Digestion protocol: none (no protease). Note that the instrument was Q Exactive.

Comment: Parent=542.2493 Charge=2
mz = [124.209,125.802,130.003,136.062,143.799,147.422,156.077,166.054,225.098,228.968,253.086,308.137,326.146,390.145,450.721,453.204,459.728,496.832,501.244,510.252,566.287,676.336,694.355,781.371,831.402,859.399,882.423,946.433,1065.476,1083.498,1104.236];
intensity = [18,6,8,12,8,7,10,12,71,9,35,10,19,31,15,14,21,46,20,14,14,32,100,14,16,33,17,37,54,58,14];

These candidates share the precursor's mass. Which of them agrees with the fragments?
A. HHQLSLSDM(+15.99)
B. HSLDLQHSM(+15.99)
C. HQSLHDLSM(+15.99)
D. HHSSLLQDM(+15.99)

B, sequence HSLDLQHSM(+15.99). The number of matched b and y ions is 3 for A, 11 for B, 5 for C and 4 for D.

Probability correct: 99%
Explained peaks:
- 166.054: y(1)
- 225.098: b(2)
- 253.086: y(2)
- 326.146: y(3)-CH4SO
- 390.145: y(3)
- 450.721: b(8)-H2O(2+)
- 453.204: b(4)
- 459.728: b(8)(2+)
- 510.252: precursor-CH4SO(2+)
- 566.287: b(5)
- 676.336: b(6)-H2O
- 694.355: b(6)
- 831.402: b(7)
- 859.399: y(7)
- 946.433: y(8)
- 1083.498: precursor